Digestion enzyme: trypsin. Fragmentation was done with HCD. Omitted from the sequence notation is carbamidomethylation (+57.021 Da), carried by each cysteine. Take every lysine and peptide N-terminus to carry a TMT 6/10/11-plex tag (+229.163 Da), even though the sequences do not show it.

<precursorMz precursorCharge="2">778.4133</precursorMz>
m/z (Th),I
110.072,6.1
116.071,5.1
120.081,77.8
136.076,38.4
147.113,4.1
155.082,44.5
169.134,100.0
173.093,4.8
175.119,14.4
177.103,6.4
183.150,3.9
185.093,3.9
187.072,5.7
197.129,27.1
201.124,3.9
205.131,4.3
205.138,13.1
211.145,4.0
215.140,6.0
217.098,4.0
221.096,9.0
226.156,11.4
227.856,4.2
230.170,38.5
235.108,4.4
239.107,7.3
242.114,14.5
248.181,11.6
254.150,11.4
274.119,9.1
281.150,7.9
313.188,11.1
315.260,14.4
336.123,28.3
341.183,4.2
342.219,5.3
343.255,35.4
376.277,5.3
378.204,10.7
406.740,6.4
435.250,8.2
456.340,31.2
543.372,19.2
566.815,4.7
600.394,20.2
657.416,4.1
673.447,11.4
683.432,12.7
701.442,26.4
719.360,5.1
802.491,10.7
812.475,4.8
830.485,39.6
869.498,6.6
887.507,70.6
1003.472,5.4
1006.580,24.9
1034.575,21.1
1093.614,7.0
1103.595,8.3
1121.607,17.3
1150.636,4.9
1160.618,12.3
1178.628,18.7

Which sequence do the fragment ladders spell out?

Charge 2+ and m/z 778.4133 put the neutral mass of the precursor at 1554.812 Da.

Here is the b series, read from the N-terminus and starting from a proton (1.007):
b1 343.255: +342.248 = L/I with the terminal +229.16
b2 456.340: +113.085 = L/I
b3 543.372: +87.032 = S
b4 600.394: +57.022 = G
b5 701.442: +101.048 = T
b6 830.485: +129.043 = E
b7 887.507: +57.022 = G
b8 1034.575: +147.068 = F
b9 1121.607: +87.032 = S
b10 1178.628: +57.021 = G
What is left from the last b ion to MH+ less water: 359.18 = a gap (residues unknown)

Result: LLSGTEGFSG<359.18>, incomplete where a mass is shown. Mass does not tell L from I, so L stands for either.

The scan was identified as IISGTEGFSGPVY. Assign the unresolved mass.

- PVY: calculated 359.185, observed 359.18
Calculated mass 1554.813 Da; observed 1554.812 Da.

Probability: 99%
Identified fragments: 281.150 (y2); 378.204 (y3); 343.255 (b1); 456.340 (b2); 543.372 (b3); 600.394 (b4); 701.442 (b5); 830.485 (b6); 887.507 (b7); 1034.575 (b8); 1121.607 (b9); 1178.628 (b10); 683.432 (b5-H2O); 812.475 (b6-H2O); 869.498 (b7-H2O); 1103.595 (b9-H2O); 1160.618 (b10-H2O); 315.260 (a1); 673.447 (a5); 802.491 (a6); 1006.580 (a8); 1093.614 (a9); 1150.636 (a10); 155.082 (internal GP); 169.134 (internal PV-CO); 187.072 (internal EG); 197.129 (internal PV); 201.124 (internal IS); 217.098 (internal FS-H2O); 235.108 (internal FS); 242.114 (internal SGP); 254.150 (internal GPV); 341.183 (internal SGPV); 120.081 (imm F); 136.076 (imm Y); 230.170 (intact tag)